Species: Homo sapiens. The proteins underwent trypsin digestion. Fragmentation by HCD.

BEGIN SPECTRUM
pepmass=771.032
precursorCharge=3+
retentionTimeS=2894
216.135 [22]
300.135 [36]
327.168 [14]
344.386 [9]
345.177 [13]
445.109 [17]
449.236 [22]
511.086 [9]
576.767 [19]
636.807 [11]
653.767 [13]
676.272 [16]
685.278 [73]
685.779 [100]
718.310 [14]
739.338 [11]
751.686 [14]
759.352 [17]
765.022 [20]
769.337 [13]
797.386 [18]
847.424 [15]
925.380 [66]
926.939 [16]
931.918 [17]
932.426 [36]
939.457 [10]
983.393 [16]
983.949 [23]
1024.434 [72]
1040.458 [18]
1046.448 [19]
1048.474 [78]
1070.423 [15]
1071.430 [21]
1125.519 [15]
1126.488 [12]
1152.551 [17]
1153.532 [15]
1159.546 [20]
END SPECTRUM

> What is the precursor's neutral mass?
The expression (m/z − 1.00728) × 3 evaluates to 2310.074 Da.

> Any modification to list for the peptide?
Yes, it bears carbamidomethylation on C5 and carbamidomethylation on C13.

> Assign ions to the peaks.
y(5) at 449.24; y(9) at 925.38; y(10) +V at 1024.43; y(11) +K at 1152.55; y(11)++ at 576.77; y(15)++ at 797.39; y(17)++ +C[+57.0215]V at 926.94; y(18)++ +N at 983.95; y(19)++ +E at 1048.47; b(2) +SK at 216.14; b(3) +E at 345.18; b(6) +NC[+57.0215]V at 718.31; b(8) +VD at 932.43; b(9) +N at 1046.45; b(10) +I at 1159.55; b(16)++ at 931.92; y(14)-NH3++ at 739.34; b(3)-H2O at 327.17; parent-H2O+++ at 765.02

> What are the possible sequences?
SKENC[+57.0215]VVDNIKVC[+57.0215]SNDTGSGK
Certainty: confident

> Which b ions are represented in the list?
b2, b3, b6, b8, b9, b10 and b16.